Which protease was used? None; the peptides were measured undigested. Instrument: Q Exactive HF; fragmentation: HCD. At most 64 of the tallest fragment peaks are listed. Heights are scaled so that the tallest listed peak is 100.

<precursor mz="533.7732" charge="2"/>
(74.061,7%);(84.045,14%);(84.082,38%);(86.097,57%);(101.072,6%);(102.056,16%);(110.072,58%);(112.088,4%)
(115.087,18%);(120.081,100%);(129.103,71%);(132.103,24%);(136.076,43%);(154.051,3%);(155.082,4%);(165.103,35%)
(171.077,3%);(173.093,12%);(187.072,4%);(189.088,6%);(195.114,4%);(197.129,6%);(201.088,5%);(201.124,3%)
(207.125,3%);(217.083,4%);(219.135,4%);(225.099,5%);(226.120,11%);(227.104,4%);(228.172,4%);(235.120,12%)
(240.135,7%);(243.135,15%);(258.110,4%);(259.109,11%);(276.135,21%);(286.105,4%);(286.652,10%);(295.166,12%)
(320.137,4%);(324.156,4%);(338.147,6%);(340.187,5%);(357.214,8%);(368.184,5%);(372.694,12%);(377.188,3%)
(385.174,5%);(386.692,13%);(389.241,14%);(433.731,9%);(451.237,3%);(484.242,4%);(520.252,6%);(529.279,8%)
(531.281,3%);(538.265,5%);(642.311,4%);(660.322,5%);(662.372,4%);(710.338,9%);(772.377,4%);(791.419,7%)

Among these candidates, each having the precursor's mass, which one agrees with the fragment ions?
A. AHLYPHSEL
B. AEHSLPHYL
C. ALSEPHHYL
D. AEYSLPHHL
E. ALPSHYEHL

Which one? B, AEHSLPHYL. Tally of matched b and y ions: 1 for A, 9 for B, 4 for C, 3 for D and 1 for E.

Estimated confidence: firm, 98%
Peak assignments:
m/z 132.103: y1
m/z 295.166: y2
m/z 529.279: y4
m/z 433.731: y7(2+)
m/z 201.088: b2
m/z 338.147: b3
m/z 538.265: b5
m/z 772.377: b7
m/z 386.692: b7(2+)
m/z 320.137: b3-18
m/z 520.252: b5-18
m/z 173.093: a2
m/z 84.045: Imm-E-18
m/z 86.097: Imm-L/I
m/z 102.056: Imm-E
m/z 110.072: Imm-H
m/z 136.076: Imm-Y